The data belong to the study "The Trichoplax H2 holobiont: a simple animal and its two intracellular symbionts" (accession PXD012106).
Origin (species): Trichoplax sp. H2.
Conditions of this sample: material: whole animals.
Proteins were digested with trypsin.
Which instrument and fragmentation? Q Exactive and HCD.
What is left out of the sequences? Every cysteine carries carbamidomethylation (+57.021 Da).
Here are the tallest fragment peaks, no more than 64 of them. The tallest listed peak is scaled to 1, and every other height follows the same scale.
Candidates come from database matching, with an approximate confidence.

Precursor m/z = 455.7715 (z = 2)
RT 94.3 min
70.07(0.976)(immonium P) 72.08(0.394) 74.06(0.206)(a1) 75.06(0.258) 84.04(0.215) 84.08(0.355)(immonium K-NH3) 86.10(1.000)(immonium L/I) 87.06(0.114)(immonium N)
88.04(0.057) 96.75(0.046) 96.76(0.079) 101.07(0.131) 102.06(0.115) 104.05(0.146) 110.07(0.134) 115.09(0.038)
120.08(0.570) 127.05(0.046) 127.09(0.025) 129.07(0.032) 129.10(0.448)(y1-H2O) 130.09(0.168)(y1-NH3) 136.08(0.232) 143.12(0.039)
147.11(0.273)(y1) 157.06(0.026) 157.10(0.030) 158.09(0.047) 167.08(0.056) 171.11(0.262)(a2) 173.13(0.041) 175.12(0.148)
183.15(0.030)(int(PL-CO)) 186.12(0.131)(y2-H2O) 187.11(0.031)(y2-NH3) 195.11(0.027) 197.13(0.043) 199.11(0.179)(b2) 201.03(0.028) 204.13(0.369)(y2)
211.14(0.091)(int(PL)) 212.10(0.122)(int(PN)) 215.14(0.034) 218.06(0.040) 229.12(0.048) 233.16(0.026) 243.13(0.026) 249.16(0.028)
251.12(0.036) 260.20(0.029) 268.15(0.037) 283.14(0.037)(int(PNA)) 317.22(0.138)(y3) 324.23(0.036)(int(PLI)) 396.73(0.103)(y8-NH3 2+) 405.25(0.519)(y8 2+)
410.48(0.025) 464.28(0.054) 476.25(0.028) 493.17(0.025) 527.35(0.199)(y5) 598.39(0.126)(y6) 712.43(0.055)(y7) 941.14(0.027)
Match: TPNAPLIGK
Chance of being right: 99%
Competing matches: none close
Mods: none
Formula: C41H71N11O12
Monoisotopic mass: 909.5284 Da
Error: +0.1 ppm
Share of listed intensity explained: 63%
Backbone bonds with an ion: 7 of 8
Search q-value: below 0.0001
Measured neutral mass: 909.528 Da